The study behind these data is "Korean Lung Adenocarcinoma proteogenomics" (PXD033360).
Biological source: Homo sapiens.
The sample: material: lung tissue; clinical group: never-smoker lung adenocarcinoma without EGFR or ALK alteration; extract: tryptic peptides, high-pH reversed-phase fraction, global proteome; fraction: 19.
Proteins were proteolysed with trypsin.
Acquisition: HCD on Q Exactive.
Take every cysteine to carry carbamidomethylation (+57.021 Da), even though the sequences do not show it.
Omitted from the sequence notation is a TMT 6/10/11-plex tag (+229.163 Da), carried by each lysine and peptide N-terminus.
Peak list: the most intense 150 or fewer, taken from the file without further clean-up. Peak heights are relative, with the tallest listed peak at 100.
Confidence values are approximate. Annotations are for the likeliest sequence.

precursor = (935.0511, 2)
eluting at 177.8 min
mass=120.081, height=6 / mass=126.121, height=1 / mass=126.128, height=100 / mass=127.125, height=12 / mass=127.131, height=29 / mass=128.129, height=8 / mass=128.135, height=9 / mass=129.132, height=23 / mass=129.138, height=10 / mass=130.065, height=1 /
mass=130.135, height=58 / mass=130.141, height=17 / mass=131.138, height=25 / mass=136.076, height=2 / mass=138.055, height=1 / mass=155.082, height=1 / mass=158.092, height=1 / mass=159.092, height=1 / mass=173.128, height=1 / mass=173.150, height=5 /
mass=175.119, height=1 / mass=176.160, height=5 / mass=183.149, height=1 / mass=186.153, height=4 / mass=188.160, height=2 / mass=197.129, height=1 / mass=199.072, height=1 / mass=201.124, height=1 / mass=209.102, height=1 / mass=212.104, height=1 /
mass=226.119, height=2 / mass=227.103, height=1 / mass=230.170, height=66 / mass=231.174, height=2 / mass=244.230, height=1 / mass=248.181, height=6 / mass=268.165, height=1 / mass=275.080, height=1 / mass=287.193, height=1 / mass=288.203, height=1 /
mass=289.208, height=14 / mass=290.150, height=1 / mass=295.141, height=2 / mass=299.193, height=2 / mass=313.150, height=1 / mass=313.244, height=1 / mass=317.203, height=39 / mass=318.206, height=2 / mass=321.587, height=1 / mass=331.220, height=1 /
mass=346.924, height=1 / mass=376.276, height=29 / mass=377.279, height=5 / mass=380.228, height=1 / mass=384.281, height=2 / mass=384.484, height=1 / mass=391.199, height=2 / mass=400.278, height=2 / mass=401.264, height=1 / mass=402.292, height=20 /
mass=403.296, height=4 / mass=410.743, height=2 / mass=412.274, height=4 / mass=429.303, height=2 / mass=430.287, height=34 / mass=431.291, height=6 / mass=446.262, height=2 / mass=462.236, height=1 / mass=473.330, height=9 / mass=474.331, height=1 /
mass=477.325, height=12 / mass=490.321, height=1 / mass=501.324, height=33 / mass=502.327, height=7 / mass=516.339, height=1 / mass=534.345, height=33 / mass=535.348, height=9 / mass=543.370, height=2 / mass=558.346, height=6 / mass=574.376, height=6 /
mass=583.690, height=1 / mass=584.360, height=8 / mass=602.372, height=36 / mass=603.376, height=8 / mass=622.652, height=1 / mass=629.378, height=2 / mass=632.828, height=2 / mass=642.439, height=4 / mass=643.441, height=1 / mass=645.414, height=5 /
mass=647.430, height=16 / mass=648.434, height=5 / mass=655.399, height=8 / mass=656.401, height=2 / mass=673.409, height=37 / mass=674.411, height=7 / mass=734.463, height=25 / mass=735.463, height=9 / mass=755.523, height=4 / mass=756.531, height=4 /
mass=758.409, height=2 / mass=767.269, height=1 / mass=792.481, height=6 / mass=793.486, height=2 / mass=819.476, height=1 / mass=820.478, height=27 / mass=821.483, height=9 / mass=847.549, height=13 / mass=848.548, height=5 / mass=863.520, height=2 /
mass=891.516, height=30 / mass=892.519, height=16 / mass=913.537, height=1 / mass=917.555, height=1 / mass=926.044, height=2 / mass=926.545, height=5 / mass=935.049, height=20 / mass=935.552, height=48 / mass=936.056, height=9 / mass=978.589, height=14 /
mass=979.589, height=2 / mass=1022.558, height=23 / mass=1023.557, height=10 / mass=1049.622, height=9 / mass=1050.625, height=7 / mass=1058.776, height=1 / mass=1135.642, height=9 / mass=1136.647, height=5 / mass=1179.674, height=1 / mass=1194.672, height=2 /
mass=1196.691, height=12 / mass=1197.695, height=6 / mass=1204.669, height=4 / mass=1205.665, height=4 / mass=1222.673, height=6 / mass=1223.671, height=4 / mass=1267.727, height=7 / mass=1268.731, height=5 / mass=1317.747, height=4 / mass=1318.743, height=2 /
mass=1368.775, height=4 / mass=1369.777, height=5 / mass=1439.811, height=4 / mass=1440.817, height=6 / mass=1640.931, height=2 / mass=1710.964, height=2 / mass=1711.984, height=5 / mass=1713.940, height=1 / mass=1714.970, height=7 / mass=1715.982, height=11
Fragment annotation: y1 +K at 376.276, y2 +T at 477.325, y3 +G at 534.345, y4 +L at 647.430, y5 +S at 734.463, y6 +L at 847.549, y7 +M at 978.589, y8 +A at 1049.622, y9 +F at 1196.691, y10 +A at 1267.727, y11 +T at 1368.775, y12 +A at 1439.811, b1 +S at 317.203, b2 +I at 430.287, b3 +A at 501.324, b4 +T at 602.372, b5 +A at 673.409, b6 +F at 820.478, b7 +A at 891.516, b8 +M at 1022.558, b9 +L at 1135.642, b10 +S at 1222.673, y3-H2O at 516.339, y9-NH3 at 1179.674, b2-H2O at 412.274, b4-H2O at 584.360, b5-H2O at 655.399, b10-H2O at 1204.669, b11-H2O at 1317.747, a1 at 289.208, a2 at 402.292, a3 at 473.330, a4 at 574.376, a5 at 645.414, a6 at 792.481, a7 at 863.520, a10 at 1194.672, prec-H2O(2+) at 926.044, prec-NH3(2+) at 926.545, prec(2+) at 935.049, internal-LS-CO at 173.128, internal-LS at 201.124, internal-AFA at 290.150, internal-ATAF at 391.199, imm(F) at 120.081, tag ion at 230.170, reporter at 126.121, reporter at 126.128, reporter at 127.125, reporter at 127.131, reporter at 128.129, reporter at 128.135, reporter at 129.132, reporter at 129.138, reporter at 130.135, reporter at 130.141, reporter at 131.138, tag ion 13C at 231.174, b1 13C at 318.206, y1 13C at 377.279, a2 13C at 403.296, b2 13C at 431.291, a3 13C at 474.331, b3 13C at 502.327, y3 13C at 535.348, b4 13C at 603.376, y4 13C at 648.434, b5-H2O 13C at 656.401, b5 13C at 674.411, y5 13C at 735.463, a6 13C at 793.486, b6 13C at 821.483, y6 13C at 848.548, b7 13C at 892.519, y7 13C at 979.589, b8 13C at 1023.557, y8 13C at 1050.625, b9 13C at 1136.647, y9 13C at 1197.695, b10-H2O 13C at 1205.665, b10 13C at 1223.671, y10 13C at 1268.731, b11-H2O 13C at 1318.743, y11 13C at 1369.777, y12 13C at 1440.817
Match: SIATAFAMLSLGTK (99%)
Chemical formula: C79[13C]8H147N17[15N]2O23S; Calculated mass: 1868.0847 Da; Bond coverage: 13 of 13; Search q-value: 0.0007; Protein: Alpha-1-antitrypsin (SERPINA1, P01009); Organism: Homo sapiens